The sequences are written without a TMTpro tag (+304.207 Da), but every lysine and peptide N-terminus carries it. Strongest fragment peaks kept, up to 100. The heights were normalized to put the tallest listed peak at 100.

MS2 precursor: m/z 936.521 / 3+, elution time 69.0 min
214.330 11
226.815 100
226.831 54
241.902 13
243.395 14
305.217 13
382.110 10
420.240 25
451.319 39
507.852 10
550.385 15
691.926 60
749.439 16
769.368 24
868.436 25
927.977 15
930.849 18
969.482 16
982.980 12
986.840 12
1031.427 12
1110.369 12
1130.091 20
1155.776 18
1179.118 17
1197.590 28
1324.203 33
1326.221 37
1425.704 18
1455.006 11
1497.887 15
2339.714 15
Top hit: DGYEVTVEIN(deam)GKDEVVK
Assignment confidence: 99%
Elemental formula: C106[13C]21H206N22[15N]6O41
Calculated monoisotopic mass: 2806.5422 Da
Explained intensity: 43%
Bonds covered: 9 of 16
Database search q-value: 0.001
Neutral mass: 2806.541 Da
What each peak is:
691.926 y(7) 2+
451.319 y(1)
1197.590 b(8)
420.240 b(1)
868.436 b(5)
769.368 b(4)
930.849 precursor-NH3 3+
1425.704 b(10)
1179.118 b(16) 2+
969.482 b(6)
749.439 y(8) 2+
1497.887 y(8)
550.385 y(2)

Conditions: The digesting enzyme was trypsin. The instrument was Orbitrap Fusion Lumos.